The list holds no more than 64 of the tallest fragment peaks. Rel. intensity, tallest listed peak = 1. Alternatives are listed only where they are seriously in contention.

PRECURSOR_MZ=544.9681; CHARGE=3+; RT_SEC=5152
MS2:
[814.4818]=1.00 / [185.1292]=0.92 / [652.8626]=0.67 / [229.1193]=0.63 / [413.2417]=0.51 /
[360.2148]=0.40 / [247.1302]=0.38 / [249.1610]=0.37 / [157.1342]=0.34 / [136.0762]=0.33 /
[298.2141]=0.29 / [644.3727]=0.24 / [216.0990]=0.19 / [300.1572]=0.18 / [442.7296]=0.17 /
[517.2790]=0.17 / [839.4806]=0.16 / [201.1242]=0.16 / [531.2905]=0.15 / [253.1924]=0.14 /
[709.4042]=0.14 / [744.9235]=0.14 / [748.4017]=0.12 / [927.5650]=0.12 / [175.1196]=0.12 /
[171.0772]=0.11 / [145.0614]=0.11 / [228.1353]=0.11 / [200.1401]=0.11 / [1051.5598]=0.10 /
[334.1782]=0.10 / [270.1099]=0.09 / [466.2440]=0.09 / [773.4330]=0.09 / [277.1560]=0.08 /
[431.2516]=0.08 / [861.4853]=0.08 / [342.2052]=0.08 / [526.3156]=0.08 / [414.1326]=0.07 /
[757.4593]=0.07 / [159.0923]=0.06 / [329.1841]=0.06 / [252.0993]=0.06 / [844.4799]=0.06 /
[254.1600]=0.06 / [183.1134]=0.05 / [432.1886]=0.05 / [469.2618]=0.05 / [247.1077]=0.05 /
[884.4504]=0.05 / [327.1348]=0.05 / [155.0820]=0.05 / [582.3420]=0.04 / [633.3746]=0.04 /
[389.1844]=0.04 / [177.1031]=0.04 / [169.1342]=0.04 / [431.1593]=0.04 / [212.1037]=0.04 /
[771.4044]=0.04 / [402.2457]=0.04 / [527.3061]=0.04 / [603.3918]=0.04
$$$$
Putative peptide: SGALPRPDGSIIFFR
Confidence: 99%
Mods: none
Protein: Matrix metalloproteinase-28 (MMP28, Q9H239)
Protein positions: 467-481
Termini: one end was not made by the enzyme
Residues whose order the peaks leave open: P5-R6, P7-D8, G9-I11
Annotated peaks:
b2 145.0614
y1 175.1196
b3 216.0990
b4 329.1841
y3 469.2618
b11-18^2+ 517.2790
b6 582.3420
y11^2+ 652.8626
y12^2+ 709.4042
y13^2+ 744.9235
y14^2+ 773.4330
y7 839.4806
b11 1051.5598

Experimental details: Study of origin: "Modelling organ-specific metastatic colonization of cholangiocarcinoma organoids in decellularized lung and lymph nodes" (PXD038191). The sample was prepared from Homo sapiens. Experimental condition: material: decellularized lung tissue. Peptides were generated by digestion with trypsin. The instrument in this experiment was Orbitrap Fusion Lumos; ions were fragmented by HCD.